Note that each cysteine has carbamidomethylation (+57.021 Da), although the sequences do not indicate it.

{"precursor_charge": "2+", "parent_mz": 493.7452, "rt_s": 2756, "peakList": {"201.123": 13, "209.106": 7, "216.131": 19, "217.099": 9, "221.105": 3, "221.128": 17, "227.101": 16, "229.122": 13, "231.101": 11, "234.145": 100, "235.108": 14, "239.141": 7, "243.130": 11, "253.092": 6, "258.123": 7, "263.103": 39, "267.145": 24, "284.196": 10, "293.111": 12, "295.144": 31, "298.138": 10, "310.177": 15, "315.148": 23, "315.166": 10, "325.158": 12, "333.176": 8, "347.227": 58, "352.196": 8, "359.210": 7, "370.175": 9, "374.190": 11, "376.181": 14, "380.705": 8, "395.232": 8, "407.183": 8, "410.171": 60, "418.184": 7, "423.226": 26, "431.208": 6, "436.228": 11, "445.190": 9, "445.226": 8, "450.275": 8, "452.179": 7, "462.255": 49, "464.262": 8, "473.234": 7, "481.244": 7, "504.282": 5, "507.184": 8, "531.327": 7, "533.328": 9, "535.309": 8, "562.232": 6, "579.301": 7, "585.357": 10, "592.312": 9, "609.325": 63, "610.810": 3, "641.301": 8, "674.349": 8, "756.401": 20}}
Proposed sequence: ETFFDISK
P(correct): 99%
Chemical formula: C46H67N9O15; Calculated monoisotopic mass: 985.4757 Da; Error: +0.2 ppm; Intensity explained: 40%; Cleavages seen: 5 of 7; Precursor neutral mass: 985.476 Da
Annotation:
234.145 y2
347.227 y3
462.255 y4
609.325 y5
756.401 y6
231.101 b2
216.131 y2-H2O
445.226 y4-NH3
410.171 internal FFD

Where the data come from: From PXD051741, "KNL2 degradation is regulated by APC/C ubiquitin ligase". The sample comes from Arabidopsis thaliana. Peptides were produced with trypsin as the protease. Instrument | maXis.